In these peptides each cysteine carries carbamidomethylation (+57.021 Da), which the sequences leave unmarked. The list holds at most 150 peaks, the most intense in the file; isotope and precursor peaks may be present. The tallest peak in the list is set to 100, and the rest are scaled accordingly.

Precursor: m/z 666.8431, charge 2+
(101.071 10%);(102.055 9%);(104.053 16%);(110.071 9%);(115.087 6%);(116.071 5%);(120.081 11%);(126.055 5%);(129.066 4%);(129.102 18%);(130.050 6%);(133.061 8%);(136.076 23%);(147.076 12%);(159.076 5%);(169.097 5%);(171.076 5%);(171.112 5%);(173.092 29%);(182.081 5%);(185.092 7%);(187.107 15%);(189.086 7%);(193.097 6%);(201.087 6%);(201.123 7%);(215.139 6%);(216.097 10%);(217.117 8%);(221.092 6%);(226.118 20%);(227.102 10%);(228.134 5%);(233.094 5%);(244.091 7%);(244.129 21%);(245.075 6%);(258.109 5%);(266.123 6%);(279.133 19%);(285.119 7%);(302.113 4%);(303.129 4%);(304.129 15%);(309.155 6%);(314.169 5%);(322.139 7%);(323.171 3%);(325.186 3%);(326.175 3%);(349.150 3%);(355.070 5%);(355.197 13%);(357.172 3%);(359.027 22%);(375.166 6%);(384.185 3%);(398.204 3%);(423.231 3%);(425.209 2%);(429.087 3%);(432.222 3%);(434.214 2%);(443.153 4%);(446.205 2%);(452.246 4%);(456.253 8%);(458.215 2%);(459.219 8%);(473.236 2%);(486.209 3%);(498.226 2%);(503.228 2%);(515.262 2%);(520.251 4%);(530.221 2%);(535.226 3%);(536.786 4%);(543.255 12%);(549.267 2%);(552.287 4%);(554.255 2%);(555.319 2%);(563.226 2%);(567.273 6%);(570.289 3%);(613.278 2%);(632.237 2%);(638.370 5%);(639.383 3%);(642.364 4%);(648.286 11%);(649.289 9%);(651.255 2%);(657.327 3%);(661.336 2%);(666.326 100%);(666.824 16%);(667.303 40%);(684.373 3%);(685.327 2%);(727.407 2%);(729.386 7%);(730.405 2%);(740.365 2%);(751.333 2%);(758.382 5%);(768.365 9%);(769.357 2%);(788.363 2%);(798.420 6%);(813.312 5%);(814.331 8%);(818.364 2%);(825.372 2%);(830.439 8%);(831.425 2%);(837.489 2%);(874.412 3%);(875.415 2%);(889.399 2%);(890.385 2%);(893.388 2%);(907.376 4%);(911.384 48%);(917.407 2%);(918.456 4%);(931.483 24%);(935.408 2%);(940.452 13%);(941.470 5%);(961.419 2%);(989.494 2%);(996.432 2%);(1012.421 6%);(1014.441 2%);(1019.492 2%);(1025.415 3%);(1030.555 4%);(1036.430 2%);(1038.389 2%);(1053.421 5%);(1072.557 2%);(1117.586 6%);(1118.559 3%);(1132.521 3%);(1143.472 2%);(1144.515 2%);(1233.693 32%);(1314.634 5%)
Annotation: y9 (931.483), b2 (216.097), y4 (456.253), y8 (830.439), y7 (729.386), b3-H2O (285.119), y11 (1117.586), b3 (303.129), y10 (1030.555), y6 (642.364), b4-H2O (384.185), y5 (555.319)
Rank 1: TNSVTTSSVPSPR
Probability: 90%
Mods: none
Molecular formula: C54H93N17O22
Precursor error: +2.7 ppm
Matched intensity: 8%
Measured neutral mass: 1331.672 Da

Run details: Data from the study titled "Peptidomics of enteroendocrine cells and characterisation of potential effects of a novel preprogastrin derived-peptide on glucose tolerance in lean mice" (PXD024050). The sample analysed here came from Mus musculus. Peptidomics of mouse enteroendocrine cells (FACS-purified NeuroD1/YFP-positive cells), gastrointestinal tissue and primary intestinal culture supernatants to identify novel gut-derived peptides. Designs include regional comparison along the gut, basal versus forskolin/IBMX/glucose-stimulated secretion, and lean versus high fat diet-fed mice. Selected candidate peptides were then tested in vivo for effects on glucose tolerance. Protease: none. Instrument: Q Exactive.